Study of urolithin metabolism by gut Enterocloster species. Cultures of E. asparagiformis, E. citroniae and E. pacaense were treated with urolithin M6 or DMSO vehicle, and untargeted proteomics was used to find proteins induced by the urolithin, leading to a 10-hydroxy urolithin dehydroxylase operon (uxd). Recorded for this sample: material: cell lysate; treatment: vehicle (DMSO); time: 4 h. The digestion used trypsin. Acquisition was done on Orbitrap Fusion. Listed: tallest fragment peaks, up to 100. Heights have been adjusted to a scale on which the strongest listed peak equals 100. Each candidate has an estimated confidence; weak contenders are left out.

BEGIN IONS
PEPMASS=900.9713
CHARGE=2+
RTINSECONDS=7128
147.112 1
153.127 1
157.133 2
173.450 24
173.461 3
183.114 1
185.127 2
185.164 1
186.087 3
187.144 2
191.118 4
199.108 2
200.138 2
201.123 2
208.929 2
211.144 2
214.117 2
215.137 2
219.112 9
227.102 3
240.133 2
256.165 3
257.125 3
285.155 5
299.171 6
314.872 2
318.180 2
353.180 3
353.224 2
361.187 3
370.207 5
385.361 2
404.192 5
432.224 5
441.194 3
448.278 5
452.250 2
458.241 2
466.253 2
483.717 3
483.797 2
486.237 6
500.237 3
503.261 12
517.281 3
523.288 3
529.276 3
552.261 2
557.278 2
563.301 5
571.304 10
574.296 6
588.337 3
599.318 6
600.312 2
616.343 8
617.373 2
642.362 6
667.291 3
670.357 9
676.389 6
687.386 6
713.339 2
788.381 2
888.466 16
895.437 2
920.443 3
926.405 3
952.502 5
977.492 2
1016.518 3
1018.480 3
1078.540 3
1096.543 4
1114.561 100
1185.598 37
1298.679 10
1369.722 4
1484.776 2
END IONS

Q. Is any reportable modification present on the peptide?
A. No modifications to list.

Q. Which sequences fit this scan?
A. AFVNALAPEPDLDSLTK (near certain, 99%)

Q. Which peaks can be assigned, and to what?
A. 1114.561: y10, 1185.598: y11, 888.466: y8, 503.261: b5, 1298.679: y12, 670.357: b7-NH3, 219.112: b2, 616.343: b6, 599.318: b6-NH3, 687.386: b7, 486.237: b5-NH3, 676.389: y6, 299.171: internal NAL, 370.207: internal NALA, 448.278: y4, 432.224: b4, 563.301: y5, 285.155: internal VNA, 1096.543: y10-H2O, 191.118: a2, 1369.722: y13, 667.291: internal PEPDLD, 441.194: internal PDLD, 186.087: internal NA, 256.165: internal ALA, 361.187: internal FVN, 227.102: internal PE, 157.133: internal AL-CO, 187.144: internal LT-CO, 214.117: internal VN, 215.137: internal LT, 318.180: b3, 552.261: internal PEPDL, 201.123: internal SL, 199.108: internal PE-CO, 185.127: internal AL, 147.112: y1, 183.114: internal SL-H2O

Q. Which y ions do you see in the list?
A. y1, y4, y5, y6, y8, y10, y11, y12 and y13.

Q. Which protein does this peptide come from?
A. MmgE/PrpD family protein (CLOSTASPAR_01198, C0CW45, [Clostridium] asparagiforme), residues 239 to 255.